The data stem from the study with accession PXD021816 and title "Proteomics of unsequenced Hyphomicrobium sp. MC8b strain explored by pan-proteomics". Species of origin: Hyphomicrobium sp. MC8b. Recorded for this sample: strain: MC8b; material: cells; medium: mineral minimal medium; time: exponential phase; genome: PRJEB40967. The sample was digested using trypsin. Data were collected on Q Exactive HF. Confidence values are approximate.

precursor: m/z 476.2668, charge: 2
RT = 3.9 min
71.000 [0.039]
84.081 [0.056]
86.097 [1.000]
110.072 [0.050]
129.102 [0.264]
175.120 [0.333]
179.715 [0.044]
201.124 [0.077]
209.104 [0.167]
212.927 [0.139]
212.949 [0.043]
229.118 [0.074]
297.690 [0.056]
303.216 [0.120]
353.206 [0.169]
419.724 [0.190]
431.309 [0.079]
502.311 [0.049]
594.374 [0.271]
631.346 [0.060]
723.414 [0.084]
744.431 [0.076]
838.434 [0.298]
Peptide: IDEYKKR
Est. probability: 99%
Modifications: none | Calculated mass: 950.5185 Da | Mass error: +0.5 ppm | Bonds covered: 6 of 6 | Protein: Propionyl-CoA carboxylase beta chain (SAMN04488557_1583, A0A1I7NCN1) | Order taken from the database: none
Matched peaks: 86.097 [imm L/I]; 175.120 [y1]; 838.434 [y6]; 594.374 [y4]; 419.724 [y6(2+)]; 353.206 [y5-18(2+)]; 303.216 [y2]; 723.414 [y5]; 431.309 [y3]; 201.124 [a2]; 229.118 [b2]; 297.690 [y4(2+)]; 84.081 [imm K-17]